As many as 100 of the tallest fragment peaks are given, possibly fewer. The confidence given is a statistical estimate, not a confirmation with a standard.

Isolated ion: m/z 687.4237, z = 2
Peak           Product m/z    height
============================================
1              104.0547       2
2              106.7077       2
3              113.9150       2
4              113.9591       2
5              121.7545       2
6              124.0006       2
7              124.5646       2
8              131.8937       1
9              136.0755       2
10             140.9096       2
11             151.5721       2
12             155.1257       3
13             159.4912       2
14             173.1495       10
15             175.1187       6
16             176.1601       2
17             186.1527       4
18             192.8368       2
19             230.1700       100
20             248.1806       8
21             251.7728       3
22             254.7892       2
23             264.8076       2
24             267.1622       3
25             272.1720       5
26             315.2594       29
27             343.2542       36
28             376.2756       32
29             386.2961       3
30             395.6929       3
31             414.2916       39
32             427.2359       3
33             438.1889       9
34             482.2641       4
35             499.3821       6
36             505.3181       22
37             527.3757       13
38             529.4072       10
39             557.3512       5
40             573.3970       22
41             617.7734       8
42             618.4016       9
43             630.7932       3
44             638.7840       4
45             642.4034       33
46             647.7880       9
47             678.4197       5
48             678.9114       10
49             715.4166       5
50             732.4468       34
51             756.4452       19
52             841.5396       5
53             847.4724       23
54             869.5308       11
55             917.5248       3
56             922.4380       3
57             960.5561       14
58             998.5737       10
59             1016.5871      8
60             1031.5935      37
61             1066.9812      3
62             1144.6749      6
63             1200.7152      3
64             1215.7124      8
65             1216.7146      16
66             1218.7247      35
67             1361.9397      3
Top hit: (+229.16)-IAIDNLEK(+229.16)
Confidence in the match: secure, 99%
Formula: C56[13C]8H110N12[15N]2O18
Calculated monoisotopic mass: 1372.8332 Da
Share of listed intensity explained: 67%
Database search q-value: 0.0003
Measured neutral mass: 1372.833 Da
Interpreted peaks: y1 +K(+229.16) 376.2756, y2 +E 505.3181, y3 +L 618.4016, y4 +N 732.4468, y5 +D 847.4724, y6 +I 960.5561, y7 +A 1031.5935, b1 +(+229.16)-I 343.2542, b2 +A 414.2916, b3 +I 527.3757, b4 +D 642.4034, b5 +N 756.4452, b6 +L 869.5308, b7 +E 998.5737, y4-17 715.4166, a1 315.2594, a2 386.2961, a3 499.3821, a6 841.5396, p-18^2 678.4197, p-17^2 678.9114, whole tag 230.1700

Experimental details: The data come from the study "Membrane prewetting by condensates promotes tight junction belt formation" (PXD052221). Derived from Canis lupus familiaris. Sample details: strain: MDCK-II. Digested with trypsin. The experiment used Orbitrap Fusion Lumos as its mass spectrometer.